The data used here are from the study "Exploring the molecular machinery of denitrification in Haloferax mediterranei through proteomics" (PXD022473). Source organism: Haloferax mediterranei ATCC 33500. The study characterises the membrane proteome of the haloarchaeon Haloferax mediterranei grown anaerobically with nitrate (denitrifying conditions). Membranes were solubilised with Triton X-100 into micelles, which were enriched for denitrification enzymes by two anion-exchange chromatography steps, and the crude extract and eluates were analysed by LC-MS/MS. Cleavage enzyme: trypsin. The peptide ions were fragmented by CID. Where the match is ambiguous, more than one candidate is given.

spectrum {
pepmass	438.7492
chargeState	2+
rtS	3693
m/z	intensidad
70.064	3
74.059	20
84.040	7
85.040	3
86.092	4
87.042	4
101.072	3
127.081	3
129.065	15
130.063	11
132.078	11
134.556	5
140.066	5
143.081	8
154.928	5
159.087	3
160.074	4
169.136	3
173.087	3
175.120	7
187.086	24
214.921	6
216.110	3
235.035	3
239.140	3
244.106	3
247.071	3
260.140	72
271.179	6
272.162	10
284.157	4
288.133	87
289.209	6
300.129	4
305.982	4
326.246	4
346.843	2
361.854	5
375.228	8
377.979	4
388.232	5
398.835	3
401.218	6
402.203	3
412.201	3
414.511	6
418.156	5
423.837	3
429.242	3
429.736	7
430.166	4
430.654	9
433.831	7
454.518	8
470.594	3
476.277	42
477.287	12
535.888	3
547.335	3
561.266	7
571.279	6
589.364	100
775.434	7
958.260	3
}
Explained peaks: a1 74.059, y1 175.120, a2 260.140, y2-NH3 271.179, b2 288.133, y3 375.228, y6++ 388.232, b3 401.218, y4 476.277, b5-H2O 571.279, y5 589.364, y6 775.434
Putative peptide: TWLTSLR
P(correct): 0.95
PTMs: none; Mass error: -3.0 ppm; Matched intensity: 57%; Cleavages seen: 5 of 6; From protein: HTH iclR-type domain-containing protein (HFX_0292, I3R1C1); Protein positions: 173-179; Observed mass: 875.484 Da; Residues whose order the peaks leave open: S5-L6